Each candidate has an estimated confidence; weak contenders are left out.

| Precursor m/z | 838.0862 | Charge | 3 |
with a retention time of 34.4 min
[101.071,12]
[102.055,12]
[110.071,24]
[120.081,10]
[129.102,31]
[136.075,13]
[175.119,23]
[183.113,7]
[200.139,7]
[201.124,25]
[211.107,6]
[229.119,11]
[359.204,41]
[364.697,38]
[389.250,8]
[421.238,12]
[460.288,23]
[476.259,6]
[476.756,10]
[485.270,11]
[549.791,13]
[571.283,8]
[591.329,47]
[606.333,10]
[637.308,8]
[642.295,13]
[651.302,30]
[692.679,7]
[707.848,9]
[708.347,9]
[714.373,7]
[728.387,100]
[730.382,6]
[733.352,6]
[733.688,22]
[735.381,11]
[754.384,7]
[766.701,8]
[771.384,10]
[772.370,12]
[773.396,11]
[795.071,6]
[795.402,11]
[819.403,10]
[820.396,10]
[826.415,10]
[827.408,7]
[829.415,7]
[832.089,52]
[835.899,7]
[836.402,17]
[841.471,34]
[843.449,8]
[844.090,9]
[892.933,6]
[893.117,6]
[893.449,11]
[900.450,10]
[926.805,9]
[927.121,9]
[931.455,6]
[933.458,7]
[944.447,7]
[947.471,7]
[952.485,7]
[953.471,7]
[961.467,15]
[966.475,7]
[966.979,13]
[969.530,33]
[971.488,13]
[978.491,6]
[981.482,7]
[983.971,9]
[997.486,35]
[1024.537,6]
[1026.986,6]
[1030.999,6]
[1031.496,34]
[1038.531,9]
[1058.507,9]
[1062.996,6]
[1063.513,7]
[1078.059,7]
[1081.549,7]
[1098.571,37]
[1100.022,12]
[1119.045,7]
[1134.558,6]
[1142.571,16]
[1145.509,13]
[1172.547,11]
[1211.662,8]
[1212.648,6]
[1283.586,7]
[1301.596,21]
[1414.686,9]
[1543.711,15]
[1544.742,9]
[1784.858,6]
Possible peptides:
1. EVESLRQESNELEQIHMALTR: 0.99
Modifications: none
Calculated mass: 2511.2388 Da
Mass error: -0.8 ppm
Matched intensity: 62%
Species: Akkermansia muciniphila
Residues whose order the peaks leave open: S4-R6
Assignments: imm. Q 101.071 | a1 102.055 | imm. H 110.071 | y1 175.119 | a2 201.124 | b2-H2O 211.107 | b2 229.119 | y6 2+ 364.697 | y3 389.250 | y7 2+ 421.238 | y4 460.288 | y8-H2O 2+ 476.259 | y8-NH3 2+ 476.756 | y8 2+ 485.270 | y9 2+ 549.791 | y5 591.329 | y10 2+ 606.333 | b11-H2O 2+ 642.295 | b11 2+ 651.302 | b12 2+ 707.848 | b12 2+ isotope 708.347 | b6 714.373 | y6 728.387 | y13 2+ 771.384 | b13 2+ 772.370 | y20 3+ 795.071 | y20 3+ isotope 795.402 | y14-NH3 2+ 827.408 | parent-H2O 3+ 832.089 | y14 2+ 835.899 | b14 2+ 836.402 | y7 841.471 | b15 2+ 892.933 | b8-H2O 953.471 | b16 2+ 961.467 | y8 969.530 | b8 971.488 | b17 2+ 1026.986 | b9 1058.507 | y18 2+ 1078.059 | y9-NH3 1081.549 | y9 1098.571 | b19 2+ 1119.045 | y19 2+ 1142.571 | b10 1172.547 | y10 1211.662 | b11-H2O 1283.586 | b11 1301.596 | b12 1414.686 | b13 1543.711 | b15 1784.858

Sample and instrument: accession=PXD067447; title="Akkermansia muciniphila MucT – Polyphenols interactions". The biological source of the sample is Akkermansia muciniphila ATCC BAA-835. Sample details: strain: MucT (ATCC BAA-835); material: cells; medium: basal medium; treatment: vehicle control; time: 12 h. Digest: trypsin. Spectra were acquired by HCD fragmentation; the instrument was Orbitrap Exploris 480.